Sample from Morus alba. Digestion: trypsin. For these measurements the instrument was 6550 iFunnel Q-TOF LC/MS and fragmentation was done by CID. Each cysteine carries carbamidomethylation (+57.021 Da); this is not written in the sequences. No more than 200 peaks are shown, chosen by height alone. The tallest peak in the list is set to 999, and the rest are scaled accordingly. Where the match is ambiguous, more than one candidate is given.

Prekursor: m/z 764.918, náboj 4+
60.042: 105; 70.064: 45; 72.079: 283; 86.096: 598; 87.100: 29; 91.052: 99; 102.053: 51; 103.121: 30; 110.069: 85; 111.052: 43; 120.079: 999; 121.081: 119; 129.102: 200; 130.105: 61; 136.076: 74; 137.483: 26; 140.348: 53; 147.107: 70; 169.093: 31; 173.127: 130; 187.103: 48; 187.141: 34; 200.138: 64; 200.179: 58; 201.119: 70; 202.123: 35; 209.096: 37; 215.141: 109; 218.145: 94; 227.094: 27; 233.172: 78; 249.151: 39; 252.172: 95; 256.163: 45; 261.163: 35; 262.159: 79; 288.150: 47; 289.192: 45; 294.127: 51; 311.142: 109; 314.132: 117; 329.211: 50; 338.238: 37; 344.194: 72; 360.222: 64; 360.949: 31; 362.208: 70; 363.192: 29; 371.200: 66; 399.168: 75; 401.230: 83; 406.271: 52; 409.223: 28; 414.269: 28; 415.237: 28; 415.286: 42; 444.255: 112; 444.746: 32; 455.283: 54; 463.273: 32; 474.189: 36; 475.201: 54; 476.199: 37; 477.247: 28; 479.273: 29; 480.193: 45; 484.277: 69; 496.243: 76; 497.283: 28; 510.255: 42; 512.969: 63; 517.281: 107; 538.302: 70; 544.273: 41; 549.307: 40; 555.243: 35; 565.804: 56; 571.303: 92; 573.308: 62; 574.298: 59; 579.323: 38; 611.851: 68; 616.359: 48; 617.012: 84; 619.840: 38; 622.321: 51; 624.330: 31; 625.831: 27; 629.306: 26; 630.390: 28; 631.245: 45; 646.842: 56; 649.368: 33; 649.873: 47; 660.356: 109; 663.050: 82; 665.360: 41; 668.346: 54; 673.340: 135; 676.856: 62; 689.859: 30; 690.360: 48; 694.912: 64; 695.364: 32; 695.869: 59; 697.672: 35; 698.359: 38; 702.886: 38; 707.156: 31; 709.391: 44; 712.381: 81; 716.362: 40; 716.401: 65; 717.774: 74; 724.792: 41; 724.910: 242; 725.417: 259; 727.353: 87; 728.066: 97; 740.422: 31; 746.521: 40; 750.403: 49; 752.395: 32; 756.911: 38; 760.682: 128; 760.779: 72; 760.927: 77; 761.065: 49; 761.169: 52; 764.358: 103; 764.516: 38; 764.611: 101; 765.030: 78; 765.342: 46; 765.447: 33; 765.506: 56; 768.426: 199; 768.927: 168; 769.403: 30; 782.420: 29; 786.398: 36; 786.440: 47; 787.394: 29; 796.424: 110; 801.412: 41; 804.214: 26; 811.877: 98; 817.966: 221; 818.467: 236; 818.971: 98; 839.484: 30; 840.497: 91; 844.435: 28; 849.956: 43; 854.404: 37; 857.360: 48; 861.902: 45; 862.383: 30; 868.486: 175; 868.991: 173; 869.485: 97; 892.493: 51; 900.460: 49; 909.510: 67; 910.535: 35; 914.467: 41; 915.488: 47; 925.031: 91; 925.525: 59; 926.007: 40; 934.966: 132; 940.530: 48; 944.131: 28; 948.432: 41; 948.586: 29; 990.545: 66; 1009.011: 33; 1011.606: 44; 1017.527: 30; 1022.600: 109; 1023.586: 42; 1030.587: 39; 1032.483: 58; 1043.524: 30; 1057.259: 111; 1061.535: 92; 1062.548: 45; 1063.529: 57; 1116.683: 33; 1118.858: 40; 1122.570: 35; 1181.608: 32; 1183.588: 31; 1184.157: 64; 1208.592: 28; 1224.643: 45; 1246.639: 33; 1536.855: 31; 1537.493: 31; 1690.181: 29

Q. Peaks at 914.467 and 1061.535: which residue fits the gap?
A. Delta = 147.068; match: phenylalanine (F) (residue mass 147.068).

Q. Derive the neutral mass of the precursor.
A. Subtract 1.00728 from the m/z and multiply the result by 4: 3055.643 Da.

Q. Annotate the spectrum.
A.
y3 +AAK	289.19
y4 +A	360.22
y5 +H	497.28
y8 +VAE	796.42
y9 +L	909.51
y10 +L	1022.60
y12(2+) +SI	611.85
y14(2+) +PE	724.91
y15(2+) +S	768.43
y16(2+) +V	817.97
y17(2+) +T	868.49
y17(3+)	579.32
y18(2+) +L	925.03
y18(3+)	617.01
b2 +AK	200.14
b5 +YFY	673.34
b8 +IAG	914.47
b9 +F	1061.54
b10 +F	1208.59
y1-18	129.10
y9-17	892.49
y14-17(2+)	716.40
y23-17(2+)	1184.16
b6-17	769.40
b9-18	1043.52
b13-18(2+)	752.40
b15-18(2+)	844.44
b18-18(2+)	1009.01
int(LT)	215.14
int(YF)	311.14
int(FLT)	362.21
imm(P)	70.06
imm(V)	72.08
imm(L/I)	86.10
imm(H)	110.07
imm(F)	120.08
imm(Y)	136.08
imm(L/I) 13C	87.10
imm(F) 13C	121.08
y14(2+) 13C	725.42
y15(2+) 13C	768.93
y16(2+) 13C	818.47
y16(2+) 13C2	818.97
y17(2+) 13C	868.99
y18(2+) 13C	925.53

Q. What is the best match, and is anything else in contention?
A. AKYFYIAGFFLTVSPESILLVAEHAAAK
Chance of being right: 99%

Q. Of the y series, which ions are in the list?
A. y3, y4, y5, y8, y9, y10, y12, y14, y15, y16, y17 and y18.

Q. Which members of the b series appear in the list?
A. b2, b5, b8, b9 and b10.

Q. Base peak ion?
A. m/z 120.079 is due to imm(F), that is, the immonium ion of phenylalanine.